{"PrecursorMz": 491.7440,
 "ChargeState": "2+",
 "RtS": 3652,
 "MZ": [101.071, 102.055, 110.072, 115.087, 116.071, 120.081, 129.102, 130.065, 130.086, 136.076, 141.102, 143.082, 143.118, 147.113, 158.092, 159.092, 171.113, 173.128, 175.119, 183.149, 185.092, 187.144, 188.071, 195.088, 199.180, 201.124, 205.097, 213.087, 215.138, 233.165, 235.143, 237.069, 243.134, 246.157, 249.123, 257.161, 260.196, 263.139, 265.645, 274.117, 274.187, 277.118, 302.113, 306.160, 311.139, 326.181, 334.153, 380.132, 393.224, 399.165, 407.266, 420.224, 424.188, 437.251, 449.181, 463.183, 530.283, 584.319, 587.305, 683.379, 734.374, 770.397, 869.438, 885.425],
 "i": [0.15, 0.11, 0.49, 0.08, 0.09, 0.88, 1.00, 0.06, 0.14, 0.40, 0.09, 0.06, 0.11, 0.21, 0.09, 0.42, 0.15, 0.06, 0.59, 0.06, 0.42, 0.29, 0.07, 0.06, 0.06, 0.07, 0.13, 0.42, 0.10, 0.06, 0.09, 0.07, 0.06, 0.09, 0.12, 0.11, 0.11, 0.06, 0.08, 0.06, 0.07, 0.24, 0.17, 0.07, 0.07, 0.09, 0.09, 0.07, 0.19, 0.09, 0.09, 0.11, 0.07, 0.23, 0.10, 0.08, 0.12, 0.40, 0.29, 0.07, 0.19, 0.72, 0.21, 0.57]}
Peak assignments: y(1) (175.119), y(2) (274.187), y(3) (437.251), y(4) (584.319), y(5) (770.397), y(6) (885.425), b(2) (213.087), b(3) (399.165), y(1)-NH3 (158.092), y(2)-NH3 (257.161), y(3)-NH3 (420.224), a(2) (185.092), int YV-CO (235.143), int YV (263.139), int DW-CO (274.117), int DW (302.113), int WF-CO (306.160), int FY (311.139), int WF (334.153), int DWF (449.181), imm F (120.081), imm Y (136.076), imm W (159.092)
Putative peptide: PDWFYVR (confidence 99%)
Calculated monoisotopic mass: 981.4709 Da | Explained intensity: 51% | Bond coverage: 6 of 6 | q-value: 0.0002 | Organism: Drosophila melanogaster

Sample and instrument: Biological source: Drosophila melanogaster. The digesting enzyme was trypsin. Precursors were fragmented using HCD; instrument: Q Exactive.